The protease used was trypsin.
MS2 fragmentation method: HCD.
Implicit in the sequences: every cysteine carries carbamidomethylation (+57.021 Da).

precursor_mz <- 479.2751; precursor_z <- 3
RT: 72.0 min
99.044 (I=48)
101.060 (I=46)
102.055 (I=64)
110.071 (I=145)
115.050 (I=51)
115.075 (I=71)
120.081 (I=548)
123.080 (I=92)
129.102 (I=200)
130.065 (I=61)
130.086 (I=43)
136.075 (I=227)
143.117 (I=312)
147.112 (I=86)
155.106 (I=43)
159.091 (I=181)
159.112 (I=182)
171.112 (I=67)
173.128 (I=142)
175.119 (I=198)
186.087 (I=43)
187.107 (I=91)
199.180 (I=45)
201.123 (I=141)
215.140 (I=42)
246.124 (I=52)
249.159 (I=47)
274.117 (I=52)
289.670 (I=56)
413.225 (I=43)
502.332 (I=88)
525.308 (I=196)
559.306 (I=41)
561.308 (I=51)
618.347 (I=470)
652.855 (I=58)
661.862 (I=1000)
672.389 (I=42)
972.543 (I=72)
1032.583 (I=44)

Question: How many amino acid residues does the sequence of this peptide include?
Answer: 11 residues in total.

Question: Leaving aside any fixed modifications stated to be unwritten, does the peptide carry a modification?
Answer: No, none to report.

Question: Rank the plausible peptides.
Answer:
1. ISWYLRDIITR	99%

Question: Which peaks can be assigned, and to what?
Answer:
| m/z | ion |
|---|---|
| 175.119 | y(1) +R |
| 502.332 | y(4) +IIT |
| 525.308 | y(8)++ |
| 618.347 | y(9)++ +W |
| 661.862 | y(10)++ +S |
| 201.123 | b(2) +IS |
| 1032.583 | y(8)-NH3 |
| 652.855 | y(10)-H2O++ |
| 173.128 | a(2) |
| 215.140 | internal-IT |
| 246.124 | internal-SW-CO |
| 274.117 | internal-SW |
| 136.075 | Imm-Y |
| 159.091 | Imm-W |

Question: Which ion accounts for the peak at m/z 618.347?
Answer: m/z 618.347 is due to y(9)++, that is, the last 9 residues (WYLRDIITR), charge 2+.